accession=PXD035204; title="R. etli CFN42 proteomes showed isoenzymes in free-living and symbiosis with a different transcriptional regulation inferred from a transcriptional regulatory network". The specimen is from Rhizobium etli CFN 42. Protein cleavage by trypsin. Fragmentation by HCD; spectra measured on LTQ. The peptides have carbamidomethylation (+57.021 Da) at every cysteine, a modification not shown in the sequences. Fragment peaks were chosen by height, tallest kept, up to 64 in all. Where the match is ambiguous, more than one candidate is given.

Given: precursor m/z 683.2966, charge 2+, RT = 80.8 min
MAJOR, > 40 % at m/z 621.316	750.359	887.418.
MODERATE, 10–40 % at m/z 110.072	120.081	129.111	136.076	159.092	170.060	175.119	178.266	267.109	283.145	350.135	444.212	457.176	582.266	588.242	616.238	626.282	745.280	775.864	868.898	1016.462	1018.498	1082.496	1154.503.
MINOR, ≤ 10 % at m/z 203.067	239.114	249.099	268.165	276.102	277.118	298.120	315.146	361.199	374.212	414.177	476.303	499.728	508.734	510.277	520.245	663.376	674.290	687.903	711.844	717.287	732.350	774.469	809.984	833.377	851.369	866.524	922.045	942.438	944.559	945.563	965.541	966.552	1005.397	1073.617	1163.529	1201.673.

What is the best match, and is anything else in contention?
SDFEHEPYWR
P(correct): 99%

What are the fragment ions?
{"y4": 621.316, "y6": 887.418, "y5": 750.359, "immonium F": 120.081, "y6 2+": 444.212, "y1": 175.119, "immonium H": 110.072, "b6": 745.280, "immonium Y": 136.076, "y8 2+": 582.266, "b5": 616.238, "immonium W": 159.092, "y7": 1016.462, "internal EH": 267.109, "a5": 588.242, "b3": 350.135, "y8": 1163.529, "internal EH-H2O": 249.099, "internal FEH": 414.177, "internal FE": 277.118, "y7-H2O 2+": 499.728, "parent-H2O 2+": 674.290, "b2": 203.067, "y2": 361.199, "internal EH-CO": 239.114, "a6": 717.287, "y5-H2O": 732.350, "b8": 1005.397, "y7 2+": 508.734}

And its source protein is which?
Glucose-1-phosphate adenylyltransferase (glgC, Q2K486), residues 259 to 268.

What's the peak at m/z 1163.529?
Assignment for m/z 1163.529: y8, i.e. the last 8 residues (FEHEPYWR), charge 1+.

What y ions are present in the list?
y1, y2, y4, y5, y6, y7 and y8.